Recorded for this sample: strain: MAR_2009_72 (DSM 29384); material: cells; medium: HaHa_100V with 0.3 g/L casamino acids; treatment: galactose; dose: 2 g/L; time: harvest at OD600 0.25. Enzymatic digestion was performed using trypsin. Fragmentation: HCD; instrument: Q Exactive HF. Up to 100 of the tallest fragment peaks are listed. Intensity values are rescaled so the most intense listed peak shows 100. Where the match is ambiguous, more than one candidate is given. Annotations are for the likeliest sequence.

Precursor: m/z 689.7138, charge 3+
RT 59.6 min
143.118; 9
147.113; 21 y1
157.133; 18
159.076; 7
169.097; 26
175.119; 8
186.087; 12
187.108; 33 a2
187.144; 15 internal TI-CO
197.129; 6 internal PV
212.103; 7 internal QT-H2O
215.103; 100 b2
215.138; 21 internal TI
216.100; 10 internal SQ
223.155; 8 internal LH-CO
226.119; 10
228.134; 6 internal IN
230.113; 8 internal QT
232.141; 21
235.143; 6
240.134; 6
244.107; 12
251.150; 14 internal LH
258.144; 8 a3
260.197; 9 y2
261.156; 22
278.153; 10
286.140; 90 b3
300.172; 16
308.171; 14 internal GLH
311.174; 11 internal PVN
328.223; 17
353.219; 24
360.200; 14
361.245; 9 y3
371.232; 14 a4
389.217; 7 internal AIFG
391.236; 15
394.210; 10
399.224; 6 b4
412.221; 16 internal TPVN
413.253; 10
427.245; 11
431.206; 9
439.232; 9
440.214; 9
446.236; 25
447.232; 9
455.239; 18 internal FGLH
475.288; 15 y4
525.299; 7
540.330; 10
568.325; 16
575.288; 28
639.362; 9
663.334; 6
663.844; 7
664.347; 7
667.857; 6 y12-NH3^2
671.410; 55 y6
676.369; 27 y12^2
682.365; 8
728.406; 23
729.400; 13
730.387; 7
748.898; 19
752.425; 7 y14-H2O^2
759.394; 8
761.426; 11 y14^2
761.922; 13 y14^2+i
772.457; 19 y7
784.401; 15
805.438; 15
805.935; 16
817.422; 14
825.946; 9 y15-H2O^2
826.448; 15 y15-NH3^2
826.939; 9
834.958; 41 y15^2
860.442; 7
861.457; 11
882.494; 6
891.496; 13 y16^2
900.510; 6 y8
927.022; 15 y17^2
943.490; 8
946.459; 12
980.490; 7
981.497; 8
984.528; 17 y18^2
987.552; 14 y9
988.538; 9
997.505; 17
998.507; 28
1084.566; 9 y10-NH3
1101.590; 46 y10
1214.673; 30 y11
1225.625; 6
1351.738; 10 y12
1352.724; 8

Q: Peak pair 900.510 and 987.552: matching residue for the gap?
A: The gap equals 87.042 and corresponds to serine (S), which has a residue mass of 87.032.

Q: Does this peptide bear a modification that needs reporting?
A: No modification to report.

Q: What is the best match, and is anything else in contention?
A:
- VDAIFGLHINSQTPVNTIK (secure, 99%)

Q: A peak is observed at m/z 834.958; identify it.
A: m/z 834.958 represents y15^2, namely the last 15 residues (FGLHINSQTPVNTIK), charge 2+.